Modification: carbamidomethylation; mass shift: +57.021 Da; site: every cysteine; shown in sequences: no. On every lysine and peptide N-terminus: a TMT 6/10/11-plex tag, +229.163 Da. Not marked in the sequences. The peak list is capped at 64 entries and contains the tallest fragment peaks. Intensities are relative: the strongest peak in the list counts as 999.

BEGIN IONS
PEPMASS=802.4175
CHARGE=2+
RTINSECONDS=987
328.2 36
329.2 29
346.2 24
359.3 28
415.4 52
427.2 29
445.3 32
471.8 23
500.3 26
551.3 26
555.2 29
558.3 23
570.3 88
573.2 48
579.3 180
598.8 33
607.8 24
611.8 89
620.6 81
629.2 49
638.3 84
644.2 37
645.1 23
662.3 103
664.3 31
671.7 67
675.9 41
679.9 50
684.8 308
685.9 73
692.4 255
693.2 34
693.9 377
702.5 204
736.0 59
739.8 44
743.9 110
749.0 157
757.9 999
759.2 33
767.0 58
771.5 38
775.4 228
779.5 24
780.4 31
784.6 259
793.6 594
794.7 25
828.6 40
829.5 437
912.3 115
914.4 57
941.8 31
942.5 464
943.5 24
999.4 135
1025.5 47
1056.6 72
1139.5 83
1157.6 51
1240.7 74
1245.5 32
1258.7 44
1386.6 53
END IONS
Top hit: EGYLHIGGTTQQA [0.99]
Modifications: only the fixed ones | Molecular formula: C67[13C]4H111N18[15N]O23 | Calculated monoisotopic mass: 1602.8205 Da | Mass error: -0.0 ppm | Bond coverage: 11 of 12 | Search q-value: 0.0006 | From protein: Carboxylesterase 1F (Ces1f, Q91WU0) | Location: 522-534 | Precursor neutral mass: 1602.820 Da | Cleavage: one end was not made by the enzyme | Order not shown by the fragments: G2-Y3
Ions assigned:
y3	346.2
y7	662.3
y8	775.4
y9	912.3
y10	1025.5
y12	1245.5
b1	359.3
b3	579.3
b4	692.4
b5	829.5
b6	942.5
b7	999.4
b8	1056.6
b9	1157.6
b10	1258.7
b11	1386.6
b11++	693.9
b12++	757.9
y3-H2O	328.2
y7-H2O	644.2
b9-H2O	1139.5
b9-H2O++	570.3
b10-H2O	1240.7
b12-H2O++	749.0
a3	551.3
a4	664.3
p-H2O++	793.6
b4 isotope	693.2
b6 isotope	943.5

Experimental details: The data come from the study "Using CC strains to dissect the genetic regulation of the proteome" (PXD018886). organism=Mus musculus. Liver proteomes from male and female mice of 58 Collaborative Cross inbred strains were profiled to study genetic and sex regulation of protein abundance and map protein QTLs. Samples were multiplexed in twelve TMT11plex sets with a pooled reference channel, each fractionated before LC-MS/MS. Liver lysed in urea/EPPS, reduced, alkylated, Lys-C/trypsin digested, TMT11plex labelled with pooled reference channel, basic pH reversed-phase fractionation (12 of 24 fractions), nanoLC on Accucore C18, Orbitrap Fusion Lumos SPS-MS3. Experimental condition: material: liver; strain: Collaborative Cross inbred strains (mixed); mixed: 10 Collaborative Cross mice of both sexes plus pooled reference channel. The digest was prepared with trypsin. The fragmentation method was CID, and the measurements were made on Orbitrap Fusion Lumos. Fragment masses are of low resolution, good to about 0.5 m/z.